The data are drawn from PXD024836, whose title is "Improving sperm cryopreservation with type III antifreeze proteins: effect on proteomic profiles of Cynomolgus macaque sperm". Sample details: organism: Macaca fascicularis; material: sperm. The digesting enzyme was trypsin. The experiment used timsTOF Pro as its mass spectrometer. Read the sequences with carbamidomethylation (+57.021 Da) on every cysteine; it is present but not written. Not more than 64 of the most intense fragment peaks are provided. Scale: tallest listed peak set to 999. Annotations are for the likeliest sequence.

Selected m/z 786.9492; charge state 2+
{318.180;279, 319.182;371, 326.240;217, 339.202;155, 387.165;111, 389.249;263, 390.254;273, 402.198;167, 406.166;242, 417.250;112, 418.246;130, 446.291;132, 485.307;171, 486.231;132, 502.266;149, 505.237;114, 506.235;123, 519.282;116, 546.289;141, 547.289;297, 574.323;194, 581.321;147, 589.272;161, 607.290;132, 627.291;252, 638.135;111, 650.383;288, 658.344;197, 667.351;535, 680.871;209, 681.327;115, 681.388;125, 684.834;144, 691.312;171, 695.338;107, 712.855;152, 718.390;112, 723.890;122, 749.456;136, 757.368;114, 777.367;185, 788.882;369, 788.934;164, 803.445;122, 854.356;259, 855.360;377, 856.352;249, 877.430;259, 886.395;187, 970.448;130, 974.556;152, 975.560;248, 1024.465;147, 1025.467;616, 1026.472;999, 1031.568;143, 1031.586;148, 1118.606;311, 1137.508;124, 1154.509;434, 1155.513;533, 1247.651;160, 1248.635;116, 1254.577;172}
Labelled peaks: {"1118.606": "y11", "650.383": "y6", "326.240": "b3", "680.871": "y13^2", "1247.651": "y12", "974.556": "y9", "1031.586": "y10", "581.321": "b6-18", "749.456": "y7", "446.291": "y4"}
Ranking:
  VLIESGPQVGFVLSK 0.90
Modifications: none; Chemical formula: C73H121N17O21; Error: -5.4 ppm; Matched intensity: 14%; Backbone bonds with an ion: 8 of 14; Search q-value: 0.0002; Cleavage: one end was not made by the enzyme; Stretches of unproven order: V1-L2, P7-Q8, G10-F11, V12-K15